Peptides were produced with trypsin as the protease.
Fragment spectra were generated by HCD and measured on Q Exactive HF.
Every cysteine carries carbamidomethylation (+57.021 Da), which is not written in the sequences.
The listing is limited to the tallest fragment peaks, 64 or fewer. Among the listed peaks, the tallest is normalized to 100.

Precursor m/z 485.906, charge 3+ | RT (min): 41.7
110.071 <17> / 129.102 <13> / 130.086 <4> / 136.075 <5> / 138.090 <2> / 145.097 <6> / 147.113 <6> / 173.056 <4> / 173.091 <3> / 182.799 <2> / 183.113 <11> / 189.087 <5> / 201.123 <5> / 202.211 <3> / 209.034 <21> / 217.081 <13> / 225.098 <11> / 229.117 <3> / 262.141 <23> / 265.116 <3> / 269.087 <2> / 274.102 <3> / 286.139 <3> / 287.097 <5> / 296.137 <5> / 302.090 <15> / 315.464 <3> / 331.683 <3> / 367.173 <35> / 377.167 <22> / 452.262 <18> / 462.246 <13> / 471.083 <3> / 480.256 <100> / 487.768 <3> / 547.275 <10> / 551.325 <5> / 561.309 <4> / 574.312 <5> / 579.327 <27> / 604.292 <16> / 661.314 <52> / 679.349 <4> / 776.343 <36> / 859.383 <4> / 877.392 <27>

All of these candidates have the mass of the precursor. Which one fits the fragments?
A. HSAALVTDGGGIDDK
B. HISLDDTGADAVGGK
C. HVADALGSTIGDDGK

A: HSAALVTDGGGIDDK. How many b and y ions match? 14 for A, 1 for B and 2 for C.

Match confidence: 99%
Ions assigned: 147.113 [y1 +K] | 262.141 [y2 +D] | 377.167 [y3 +D] | 189.087 [y3++] | 547.275 [y5 +GI] | 604.292 [y6 +G] | 661.314 [y7 +G] | 776.343 [y8 +D] | 877.392 [y9 +T] | 225.098 [b2 +HS] | 296.137 [b3 +A] | 367.173 [b4 +A] | 480.256 [b5 +L] | 579.327 [b6 +V] | 129.102 [y1-H2O] | 130.086 [y1-NH3] | 859.383 [y9-H2O] | 462.246 [b5-H2O] | 561.309 [b6-H2O] | 331.683 [b7-H2O++] | 452.262 [a5] | 173.056 [DG internal] | 183.113 [VT-H2O internal] | 201.123 [VT internal] | 217.081 [TD internal] | 229.117 [ID internal] | 274.102 [TDG internal] | 286.139 [GID internal] | 287.097 [DGGG internal] | 110.071 [immonium H]